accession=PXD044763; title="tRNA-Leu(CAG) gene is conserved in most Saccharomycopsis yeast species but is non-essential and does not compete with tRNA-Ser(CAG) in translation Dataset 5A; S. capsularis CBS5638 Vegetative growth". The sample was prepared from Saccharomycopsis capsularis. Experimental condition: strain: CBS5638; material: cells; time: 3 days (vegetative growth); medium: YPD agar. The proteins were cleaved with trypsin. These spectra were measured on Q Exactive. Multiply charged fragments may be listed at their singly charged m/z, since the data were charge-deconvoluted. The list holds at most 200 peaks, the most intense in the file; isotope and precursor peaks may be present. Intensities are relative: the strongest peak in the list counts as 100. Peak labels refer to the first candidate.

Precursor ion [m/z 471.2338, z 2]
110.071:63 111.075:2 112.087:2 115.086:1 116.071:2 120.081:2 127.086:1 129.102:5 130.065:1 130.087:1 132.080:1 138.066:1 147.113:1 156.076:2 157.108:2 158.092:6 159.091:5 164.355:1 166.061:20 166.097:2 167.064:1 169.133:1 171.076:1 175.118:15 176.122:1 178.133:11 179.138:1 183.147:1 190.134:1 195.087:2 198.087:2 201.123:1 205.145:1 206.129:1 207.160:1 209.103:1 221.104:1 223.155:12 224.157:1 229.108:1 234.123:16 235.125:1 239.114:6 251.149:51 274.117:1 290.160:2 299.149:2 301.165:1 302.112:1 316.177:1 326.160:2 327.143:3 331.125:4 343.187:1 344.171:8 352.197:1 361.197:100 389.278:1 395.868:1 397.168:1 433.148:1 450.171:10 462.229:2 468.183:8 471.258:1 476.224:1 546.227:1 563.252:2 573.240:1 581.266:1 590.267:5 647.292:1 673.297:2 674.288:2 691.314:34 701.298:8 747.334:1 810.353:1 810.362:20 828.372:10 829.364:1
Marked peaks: 110.071 -> imm. H; 111.075 -> imm. H+i; 112.087 -> imm. R-NH3; 157.108 -> y1-H2O; 158.092 -> y1-NH3; 159.091 -> imm. W; 175.118 -> y1; 176.122 -> y1+i; 221.104 -> int HT-H2O; 223.155 -> a2; 224.157 -> a2+i; 239.114 -> int HT; 251.149 -> b2; 274.117 -> int DW-CO; 302.112 -> int DW; 331.125 -> int TND; 343.187 -> y2-H2O; 344.171 -> y2-NH3; 352.197 -> b3; 361.197 -> y2; 462.229 -> p-H2O²⁺; 468.183 -> int HTND; 476.224 -> y3; 563.252 -> b5-H2O; 573.240 -> y4-NH3; 581.266 -> b5; 590.267 -> y4; 673.297 -> y5-H2O; 674.288 -> y5-NH3; 691.314 -> y5; 810.362 -> y6-H2O; 828.372 -> y6
Sequence: LHTNDWR - 0.99
Formula: C41H60N14O12
Theoretical neutral mass: 940.4515 Da
Bond coverage: 6 of 6
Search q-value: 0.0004